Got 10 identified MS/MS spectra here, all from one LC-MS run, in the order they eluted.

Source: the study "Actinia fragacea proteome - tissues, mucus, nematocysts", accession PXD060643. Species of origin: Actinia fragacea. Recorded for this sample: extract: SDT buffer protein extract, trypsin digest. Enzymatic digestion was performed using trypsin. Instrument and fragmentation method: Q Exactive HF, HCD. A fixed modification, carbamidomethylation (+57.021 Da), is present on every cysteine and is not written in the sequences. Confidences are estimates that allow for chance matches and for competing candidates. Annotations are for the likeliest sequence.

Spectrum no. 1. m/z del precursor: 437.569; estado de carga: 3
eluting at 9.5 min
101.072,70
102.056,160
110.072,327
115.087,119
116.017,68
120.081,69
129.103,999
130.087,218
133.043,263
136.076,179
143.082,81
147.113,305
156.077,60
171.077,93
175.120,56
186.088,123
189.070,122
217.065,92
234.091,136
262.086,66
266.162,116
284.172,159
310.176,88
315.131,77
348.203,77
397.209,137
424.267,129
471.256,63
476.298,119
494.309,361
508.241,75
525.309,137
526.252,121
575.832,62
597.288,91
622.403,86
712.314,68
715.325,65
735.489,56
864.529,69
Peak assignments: 101.07: imm(Q), 102.06: imm(E), 110.07: imm(H), 129.10: y1-H2O, 130.09: y1-NH3, 133.04: a1, 147.11: y1, 234.09: a2, 262.09: b2, 266.16: y2-H2O, 284.17: y2, 315.13: internal GQE, 348.20: internal PLH, 476.30: y4-H2O, 494.31: y4, 525.31: y9 2+, 575.83: y10 2+, 622.40: y5, 735.49: y6, 864.53: y7
Match: CTGQELKPLHK
Chance of being right: 99%
Apparently also in the isolation window: AAKAEEDAESYK [z=3] - 143.08: b2, 310.18: y2, 397.21: y3, 471.26: b5, 526.25: y4, 597.29: y5, 712.31: y6, 715.33: b7

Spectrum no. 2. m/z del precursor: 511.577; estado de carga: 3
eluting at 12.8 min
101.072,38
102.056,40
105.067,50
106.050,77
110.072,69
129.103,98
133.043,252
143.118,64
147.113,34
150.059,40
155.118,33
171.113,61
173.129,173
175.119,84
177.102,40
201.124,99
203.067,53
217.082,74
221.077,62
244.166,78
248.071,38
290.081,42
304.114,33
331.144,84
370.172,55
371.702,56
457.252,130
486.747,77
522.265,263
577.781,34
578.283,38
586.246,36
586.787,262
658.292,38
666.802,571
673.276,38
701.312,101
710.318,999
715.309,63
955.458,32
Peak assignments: 102.06: imm(E), 133.04: imm(C(cam)), 173.13: a2, 175.12: y1, 201.12: b2, 248.07: internal SC, 290.08: internal CE, 371.70: y6 2+, 457.25: y4, 486.75: y8 2+, 522.27: y9 2+, 577.78: y10-H2O 2+, 578.28: y10-H2O 2+ 13C, 586.79: y10 2+, 658.29: y11-NH3 2+, 666.80: y11 2+, 701.31: y12-H2O 2+, 710.32: y12 2+, 955.46: y8-NH3
Match: LSCEATEREPNAR
Chance of being right: 99%

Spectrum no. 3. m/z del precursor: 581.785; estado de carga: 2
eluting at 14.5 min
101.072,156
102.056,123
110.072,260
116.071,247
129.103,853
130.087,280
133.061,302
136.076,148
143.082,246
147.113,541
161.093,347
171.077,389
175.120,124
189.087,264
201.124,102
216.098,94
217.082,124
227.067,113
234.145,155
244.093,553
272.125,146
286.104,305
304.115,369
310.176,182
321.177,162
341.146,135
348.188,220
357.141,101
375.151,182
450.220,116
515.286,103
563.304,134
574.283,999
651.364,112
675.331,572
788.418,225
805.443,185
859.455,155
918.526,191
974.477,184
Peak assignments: 102.06: imm(E), 129.10: y1-H2O, 130.09: y1-NH3, 147.11: y1, 161.09: a2, 171.08: b2-H2O, 189.09: b2, 216.10: internal EN-CO, 217.08: internal TD, 234.15: y2, 244.09: internal EN, 286.10: b3-H2O, 304.12: b3, 341.15: internal PEN, 348.19: y3, 357.14: b4-H2O, 375.15: b4, 574.28: y5, 675.33: y6, 788.42: y7, 859.46: y8, 974.48: y9
Match: STDALTPENSK
Chance of being right: 99%

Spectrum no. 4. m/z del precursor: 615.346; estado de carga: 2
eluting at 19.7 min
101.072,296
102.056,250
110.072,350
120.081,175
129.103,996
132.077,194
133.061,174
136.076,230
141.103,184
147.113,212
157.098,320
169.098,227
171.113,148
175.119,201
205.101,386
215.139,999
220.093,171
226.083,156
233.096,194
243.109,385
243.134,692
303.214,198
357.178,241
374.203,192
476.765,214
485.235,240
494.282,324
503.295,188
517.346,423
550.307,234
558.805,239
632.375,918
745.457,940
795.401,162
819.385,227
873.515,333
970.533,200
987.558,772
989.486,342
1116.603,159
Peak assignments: 101.07: imm(Q), 102.06: imm(E), 129.10: y1-H2O, 147.11: y1, 215.14: a2, 243.11: internal NQ, 243.13: b2, 303.21: y2, 357.18: b3, 485.24: b4, 494.28: y8 2+, 517.35: y4, 558.81: y9 2+, 632.38: y5, 745.46: y6, 873.52: y7, 970.53: y8-NH3, 987.56: y8, 1116.60: y9
Match: LENQIDTLRK
Chance of being right: 99%

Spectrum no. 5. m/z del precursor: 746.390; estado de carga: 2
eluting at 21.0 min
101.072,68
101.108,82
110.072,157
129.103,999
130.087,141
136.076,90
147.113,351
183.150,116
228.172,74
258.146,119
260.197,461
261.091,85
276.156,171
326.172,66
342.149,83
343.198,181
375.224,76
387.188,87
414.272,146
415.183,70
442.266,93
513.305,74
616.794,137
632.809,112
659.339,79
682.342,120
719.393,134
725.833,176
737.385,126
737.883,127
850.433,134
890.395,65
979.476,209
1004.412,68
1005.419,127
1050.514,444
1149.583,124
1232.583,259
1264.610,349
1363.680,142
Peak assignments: 101.11: a1, 129.10: y1-H2O, 130.09: y1-NH3, 147.11: y1, 228.17: b2, 258.15: internal KE, 260.20: y2, 261.09: internal EM, 326.17: b3-NH3, 343.20: b3, 375.22: y3, 414.27: a4, 415.18: internal DVAE, 442.27: b4, 513.31: b5, 616.79: b11 2+, 632.81: y11 2+, 682.34: y12 2+, 719.39: y6, 737.39: precursor-H2O 2+, 737.88: precursor-NH3 2+, 850.43: y7, 979.48: y8, 1050.51: y9, 1149.58: y10, 1232.58: b11, 1264.61: y11, 1363.68: y12
Match: KVDVAEMSKEDIK
Chance of being right: 99%

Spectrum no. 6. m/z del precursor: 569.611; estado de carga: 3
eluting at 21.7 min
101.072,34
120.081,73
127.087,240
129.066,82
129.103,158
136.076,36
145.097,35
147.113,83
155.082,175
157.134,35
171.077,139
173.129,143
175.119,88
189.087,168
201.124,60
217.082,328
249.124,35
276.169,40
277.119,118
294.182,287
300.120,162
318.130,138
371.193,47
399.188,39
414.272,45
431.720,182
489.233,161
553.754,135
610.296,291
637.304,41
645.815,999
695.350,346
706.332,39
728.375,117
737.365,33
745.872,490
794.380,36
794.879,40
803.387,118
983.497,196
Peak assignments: 173.13: internal TV-CO, 175.12: y1, 189.09: a2, 201.12: internal TV, 217.08: b2, 276.17: y2, 300.12: b3-H2O, 318.13: b3, 399.19: b4-H2O, 431.72: y7 2+, 489.23: y8 2+, 553.75: y9 2+, 610.30: y10 2+, 637.30: y11-NH3 2+, 645.82: y11 2+, 695.35: y12 2+, 706.33: y6, 737.37: y13-NH3 2+, 745.87: y13 2+, 794.38: y14-H2O 2+, 794.88: y14-NH3 2+, 803.39: y14 2+
Match: TDTVALEDRNCGVTR
Chance of being right: 99%

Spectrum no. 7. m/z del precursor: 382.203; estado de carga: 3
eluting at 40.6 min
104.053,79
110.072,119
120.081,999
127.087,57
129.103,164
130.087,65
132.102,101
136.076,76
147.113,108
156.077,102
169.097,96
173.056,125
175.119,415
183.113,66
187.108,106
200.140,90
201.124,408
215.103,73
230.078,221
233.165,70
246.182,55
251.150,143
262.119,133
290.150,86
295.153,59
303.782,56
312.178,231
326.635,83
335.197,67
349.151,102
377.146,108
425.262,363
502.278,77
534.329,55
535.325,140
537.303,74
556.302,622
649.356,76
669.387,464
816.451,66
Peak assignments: 104.05: imm(M), 110.07: imm(H), 120.08: imm(F), 173.06: internal DG, 175.12: y1, 187.11: a2, 215.10: b2, 230.08: internal DGG, 251.15: internal IH, 262.12: internal GGF, 295.15: y2-NH3, 312.18: y2, 335.20: y5 2+, 377.15: internal DGGF, 425.26: y3, 556.30: y4, 669.39: y5, 816.45: y6
Match: VDGGFLMIHR
Chance of being right: 99%

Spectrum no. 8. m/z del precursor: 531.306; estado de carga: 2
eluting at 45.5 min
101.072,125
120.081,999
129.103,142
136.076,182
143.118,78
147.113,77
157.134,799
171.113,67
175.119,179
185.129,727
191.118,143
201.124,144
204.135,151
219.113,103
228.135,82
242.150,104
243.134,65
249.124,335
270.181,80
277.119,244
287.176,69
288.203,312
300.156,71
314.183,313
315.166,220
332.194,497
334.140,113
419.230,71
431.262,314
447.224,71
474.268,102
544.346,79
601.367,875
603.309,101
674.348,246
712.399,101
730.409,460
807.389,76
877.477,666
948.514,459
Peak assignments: 101.07: imm(Q), 120.08: imm(F), 129.10: y1-H2O, 143.12: internal GL-CO, 147.11: y1, 157.13: a2, 171.11: internal GL, 185.13: b2, 191.12: internal AF-CO, 204.14: y2, 219.11: internal AF, 228.14: internal VQ, 249.12: internal FE-CO, 270.18: internal GLV, 277.12: internal FE, 300.16: internal EGL, 314.18: b3-H2O, 315.17: y3-NH3, 332.19: b3, 334.14: internal FEG, 431.26: y4, 447.22: internal FEGL, 544.35: y5, 601.37: y6, 712.40: b7-H2O, 730.41: b7, 877.48: y8, 948.51: y9
Match: IAFEGLVQGK
Chance of being right: 99%

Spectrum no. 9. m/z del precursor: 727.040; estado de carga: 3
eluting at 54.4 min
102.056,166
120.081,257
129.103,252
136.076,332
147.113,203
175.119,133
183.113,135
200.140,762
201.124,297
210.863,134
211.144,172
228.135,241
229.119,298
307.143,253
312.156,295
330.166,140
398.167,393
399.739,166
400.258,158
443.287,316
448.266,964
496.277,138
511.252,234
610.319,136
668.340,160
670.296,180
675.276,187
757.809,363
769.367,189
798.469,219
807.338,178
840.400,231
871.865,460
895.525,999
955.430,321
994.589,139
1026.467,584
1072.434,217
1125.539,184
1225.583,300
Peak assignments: 102.06: a1, 129.10: y1-H2O, 147.11: y1, 398.17: internal PGNE, 399.74: y8 2+, 400.26: y4, 448.27: y9 2+, 496.28: internal PPVTT, 511.25: internal PGNEI, 610.32: internal PGNEIV, 675.28: b6, 798.47: y8, 895.53: y9, 994.59: y10, 1072.43: b10
Match: ESANCIPGNEIVPPVTTPVGK
Chance of being right: 90%

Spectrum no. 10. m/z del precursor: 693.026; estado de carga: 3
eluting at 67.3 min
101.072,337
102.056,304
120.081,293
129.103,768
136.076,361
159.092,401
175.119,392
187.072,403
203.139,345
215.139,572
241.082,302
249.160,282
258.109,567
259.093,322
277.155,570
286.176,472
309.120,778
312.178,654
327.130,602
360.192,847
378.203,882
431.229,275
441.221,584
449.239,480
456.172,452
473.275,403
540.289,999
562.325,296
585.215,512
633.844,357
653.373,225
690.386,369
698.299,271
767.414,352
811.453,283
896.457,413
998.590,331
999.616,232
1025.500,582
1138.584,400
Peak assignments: 101.07: imm(Q), 102.06: imm(E), 175.12: y1, 241.08: internal EE-H2O, 258.11: internal QE, 259.09: internal EE, 309.12: b3-H2O, 312.18: y2, 327.13: b3, 441.22: y3, 456.17: b4, 540.29: y4, 585.22: b5, 633.84: y10 2+, 653.37: y5, 690.39: y11 2+, 698.30: b6, 767.41: y6, 811.45: y13 2+, 896.46: y7, 1025.50: y8, 1138.58: y9
Match: [-17.0265]-QSQEEILKIEENLVEHR
Chance of being right: 99%